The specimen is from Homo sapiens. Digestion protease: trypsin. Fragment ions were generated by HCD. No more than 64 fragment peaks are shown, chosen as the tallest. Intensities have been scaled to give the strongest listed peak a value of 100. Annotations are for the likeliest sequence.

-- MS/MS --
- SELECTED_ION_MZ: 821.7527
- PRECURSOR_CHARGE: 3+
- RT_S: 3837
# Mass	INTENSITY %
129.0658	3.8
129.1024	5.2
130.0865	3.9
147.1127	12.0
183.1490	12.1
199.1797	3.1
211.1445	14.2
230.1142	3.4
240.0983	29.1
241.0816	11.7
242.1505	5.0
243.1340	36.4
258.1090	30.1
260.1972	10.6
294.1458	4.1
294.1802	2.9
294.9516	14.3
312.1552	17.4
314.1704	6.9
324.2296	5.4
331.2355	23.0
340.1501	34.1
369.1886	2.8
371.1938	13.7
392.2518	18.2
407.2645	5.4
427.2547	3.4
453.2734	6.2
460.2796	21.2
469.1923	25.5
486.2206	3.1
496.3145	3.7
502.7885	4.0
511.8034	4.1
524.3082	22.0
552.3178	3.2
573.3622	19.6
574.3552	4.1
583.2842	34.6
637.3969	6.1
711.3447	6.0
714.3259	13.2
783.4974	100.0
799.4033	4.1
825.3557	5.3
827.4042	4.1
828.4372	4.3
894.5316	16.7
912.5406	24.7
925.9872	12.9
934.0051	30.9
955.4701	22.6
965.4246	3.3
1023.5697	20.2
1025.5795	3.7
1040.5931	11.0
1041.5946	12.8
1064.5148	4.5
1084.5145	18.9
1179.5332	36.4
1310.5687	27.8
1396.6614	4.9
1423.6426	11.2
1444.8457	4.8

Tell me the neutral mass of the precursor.
2462.236 Da, from (m/z − 1.00728) × 3.

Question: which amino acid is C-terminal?
K = lysine.

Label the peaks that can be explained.
783.4974 [y7], 243.1340 [internal-LE], 1179.5332 [b10], 583.2842 [internal-PDRVD], 340.1501 [b3], 934.0051 [y16^2], 258.1090 [internal-EQ], 240.0983 [internal-EQ-18], 1310.5687 [b11], 469.1923 [b4], 912.5406 [y8], 331.2355 [y3], 524.3082 [internal-PLLEA], 460.2796 [y4], 1023.5697 [y9-17], 573.3622 [y5], 392.2518 [y7^2], 312.1552 [a3], 894.5316 [y8-18], 211.1445 [internal-PL], 371.1938 [internal-LEQ], 714.3259 [internal-PDRVDM], 1041.5946 [y9+i], 183.1490 [internal-PL-28], 147.1127 [y1], 1423.6426 [b12], 1040.5931 [y9], 260.1972 [y2], 314.1704 [internal-LEA], 453.2734 [internal-EPLL], 637.3969 [internal-PLLEAL], 324.2296 [internal-PLL], 129.1024 [y1-18], 242.1505 [internal-LQ], 1064.5148 [b9], 511.8034 [y9-18^2], 130.0865 [y1-17], 427.2547 [internal-LLEA], 230.1142 [internal-EQ-28], 965.4246 [b8], 486.2206 [internal-DLEQ], 369.1886 [internal-PDR]

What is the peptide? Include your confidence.
[Gln->pyro-Glu]-QDLEQPDRVDMLQEPLLEALK (99%)

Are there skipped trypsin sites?
1 altogether: after R8.

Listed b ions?
b3, b4, b8, b9, b10, b11 and b12.

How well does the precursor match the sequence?
That is an error of 0.0 ppm, since the calculated m/z is 821.7527.